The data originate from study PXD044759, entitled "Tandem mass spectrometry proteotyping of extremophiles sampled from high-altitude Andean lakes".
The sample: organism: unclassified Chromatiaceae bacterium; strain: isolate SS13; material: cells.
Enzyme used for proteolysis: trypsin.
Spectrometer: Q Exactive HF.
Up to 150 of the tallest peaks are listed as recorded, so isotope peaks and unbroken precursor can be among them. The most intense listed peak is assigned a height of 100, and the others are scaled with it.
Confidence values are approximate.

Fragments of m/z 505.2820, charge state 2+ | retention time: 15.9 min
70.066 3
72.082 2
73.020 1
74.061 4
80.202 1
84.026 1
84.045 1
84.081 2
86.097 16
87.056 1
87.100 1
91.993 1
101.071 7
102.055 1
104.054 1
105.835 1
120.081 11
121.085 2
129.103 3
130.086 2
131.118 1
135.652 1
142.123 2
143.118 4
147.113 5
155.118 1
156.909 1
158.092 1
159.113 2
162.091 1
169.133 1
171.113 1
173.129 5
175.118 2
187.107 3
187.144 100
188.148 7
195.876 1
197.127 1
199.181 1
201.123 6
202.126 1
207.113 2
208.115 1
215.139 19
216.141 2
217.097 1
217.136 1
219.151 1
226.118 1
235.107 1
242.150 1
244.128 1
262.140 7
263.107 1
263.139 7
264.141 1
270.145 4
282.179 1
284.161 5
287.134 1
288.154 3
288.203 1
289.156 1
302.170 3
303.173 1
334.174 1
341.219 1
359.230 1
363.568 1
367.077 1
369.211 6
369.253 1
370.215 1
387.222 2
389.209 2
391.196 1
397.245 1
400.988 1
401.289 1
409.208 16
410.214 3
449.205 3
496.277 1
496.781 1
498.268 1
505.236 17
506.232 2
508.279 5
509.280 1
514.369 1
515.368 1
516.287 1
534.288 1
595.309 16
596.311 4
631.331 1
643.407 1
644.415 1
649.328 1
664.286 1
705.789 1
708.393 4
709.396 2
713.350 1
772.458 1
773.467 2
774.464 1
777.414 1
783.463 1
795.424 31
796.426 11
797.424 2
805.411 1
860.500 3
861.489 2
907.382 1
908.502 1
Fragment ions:
m/z 147.11: y1
m/z 262.14: y2
m/z 409.21: y3
m/z 508.28: y4
m/z 595.31: y5
m/z 708.39: y6
m/z 795.42: y7
m/z 908.50: y8
m/z 215.14: b2
m/z 302.17: b3
m/z 129.10: y1-H2O
m/z 130.09: y1-NH3
m/z 244.13: y2-H2O
m/z 391.20: y3-H2O
m/z 777.41: y7-H2O
m/z 389.21: y7-H2O++
m/z 197.13: b2-H2O
m/z 284.16: b3-H2O
m/z 397.25: b4-H2O
m/z 74.06: a1
m/z 187.14: a2
m/z 496.28: precursor-H2O++
m/z 159.11: SV-CO internal
m/z 173.13: LS-CO internal
m/z 187.11: SV internal
m/z 201.12: LS internal
m/z 270.15: SIS-H2O internal
m/z 288.15: SIS internal
m/z 334.17: SVF internal
m/z 387.22: SISV internal
m/z 449.21: SVFD internal
m/z 72.08: Imm-V
m/z 84.08: Imm-K-NH3
m/z 86.10: Imm-L/I
m/z 120.08: Imm-F
m/z 87.10: Imm-L/I 13C
m/z 121.09: Imm-F 13C
m/z 188.15: a2 13C
m/z 202.13: LS internal 13C
m/z 216.14: b2 13C
m/z 289.16: SIS internal 13C
m/z 303.17: b3 13C
m/z 410.21: y3 13C
m/z 496.78: precursor-H2O++ 13C
m/z 509.28: y4 13C
m/z 596.31: y5 13C
m/z 709.40: y6 13C
m/z 796.43: y7 13C
m/z 797.42: y7 13C2
Sequences that fit:
1. TLSISVFDK, almost certain, 99%
Mods: none
Precursor mass error: +0.3 ppm
Matched intensity: 76%
Observed mass: 1008.549 Da